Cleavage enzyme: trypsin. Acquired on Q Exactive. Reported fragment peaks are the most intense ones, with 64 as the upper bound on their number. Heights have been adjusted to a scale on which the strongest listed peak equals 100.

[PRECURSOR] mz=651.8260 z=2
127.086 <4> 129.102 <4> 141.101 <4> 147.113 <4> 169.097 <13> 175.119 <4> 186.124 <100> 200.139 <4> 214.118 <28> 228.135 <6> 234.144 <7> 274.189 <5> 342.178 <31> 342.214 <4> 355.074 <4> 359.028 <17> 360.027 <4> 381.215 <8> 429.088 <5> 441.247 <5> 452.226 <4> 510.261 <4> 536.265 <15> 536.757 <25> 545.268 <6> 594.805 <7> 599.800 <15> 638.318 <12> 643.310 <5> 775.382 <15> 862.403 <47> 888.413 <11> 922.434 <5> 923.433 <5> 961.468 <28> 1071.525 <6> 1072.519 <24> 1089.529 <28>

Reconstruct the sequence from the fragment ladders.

The neutral mass calculated from the precursor m/z 651.8260 and charge 2+ is 1301.637 Da.

We read the y series from the C-terminus, starting from water plus a proton (19.018):
y1 147.113: +128.095 = K
y2 234.144: +87.031 = S
y3 381.215: +147.071 = F
y4 510.261: +129.046 = E
y5 638.318: +128.057 = Q
y6 775.382: +137.064 = H
y7 862.403: +87.021 = S
y8 961.468: +99.065 = V
y9 1089.529: +128.061 = Q
Step from the final y ion to the whole peptide (MH+): 213.12 = a gap that may be G + R, or N + V (this step gives no order)

In the b series, reading runs from the N-terminus and begins at a proton (1.007):
b2 214.118: +213.111 = a gap that may be G + R, or N + V (this step gives no order)
b3 342.178: +128.060 = Q
b4 441.247: +99.069 = V
b 922.434: +481.187 = an open gap
Going from the last b ion to the whole peptide (MH+ minus water): 362.20 = an open gap

Reading, N- to C-terminus: (213.111 Da)QVSHQEFSK (unresolved stretches are given as masses).

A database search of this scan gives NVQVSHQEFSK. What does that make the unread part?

Gap 213.111 -> NV (213.111)
Peptide mass: 1301.636 Da (calculated).

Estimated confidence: very strong, 99%
Peak assignments:
129.102 → y(1)-H2O
147.113 → y(1)
186.124 → a(2)
200.139 → int(VQ-CO)
214.118 → b(2)
228.135 → int(VQ)
234.144 → y(2)
342.178 → b(3)
381.215 → y(3)
441.247 → b(4)
452.226 → int(QVSH)
510.261 → y(4)
536.265 → y(9)-H2O++
536.757 → y(9)-NH3++
545.268 → y(9)++
594.805 → y(10)++
638.318 → y(5)
643.310 → p-NH3++
775.382 → y(6)
862.403 → y(7)
922.434 → b(8)
923.433 → b(8) iso1
961.468 → y(8)
1071.525 → y(9)-H2O
1072.519 → y(9)-NH3
1089.529 → y(9)